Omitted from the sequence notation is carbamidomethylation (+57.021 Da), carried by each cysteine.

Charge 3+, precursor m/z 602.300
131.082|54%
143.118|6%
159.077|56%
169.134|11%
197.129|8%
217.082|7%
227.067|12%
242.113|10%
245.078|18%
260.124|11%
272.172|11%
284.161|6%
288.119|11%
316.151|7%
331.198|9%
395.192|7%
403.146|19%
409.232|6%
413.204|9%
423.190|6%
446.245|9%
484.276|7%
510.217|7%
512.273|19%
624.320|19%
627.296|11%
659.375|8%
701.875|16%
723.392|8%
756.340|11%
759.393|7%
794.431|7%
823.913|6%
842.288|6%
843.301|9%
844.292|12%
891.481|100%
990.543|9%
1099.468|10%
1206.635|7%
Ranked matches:
1. SAEDPVSEVPAVSQHPR, high
Chemical formula: C76H121N23O28 | Calculated mass: 1803.8751 Da | Bonds covered: 11 of 16 | From protein: Adenomatous polyposis coli protein (APC, P25054) | Protein's organism: Homo sapiens | Neutral mass: 1803.878 Da | Residues the ladder does not order: S1-A2, P5-V6, S7-E8, S13-Q14, P16-R17
Annotation: {"131.082": "a2", "159.077": "b2", "169.134": "int PV-CO", "197.129": "int PV", "217.082": "int SE", "227.067": "int ED-H2O", "245.078": "int ED", "260.124": "a3", "272.172": "y2", "284.161": "int PVS", "288.119": "b3", "316.151": "int VSE", "403.146": "b4", "409.232": "y3", "413.204": "int PVSE", "446.245": "y8^2", "512.273": "int PVSEV", "624.320": "y5", "701.875": "y13^2", "723.392": "y6", "759.393": "y14^2", "794.431": "y7", "823.913": "y15^2", "891.481": "y8", "990.543": "y9", "1206.635": "y11"}

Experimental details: Source species: Homo sapiens. The digestion used trypsin. Fragmentation method: HCD.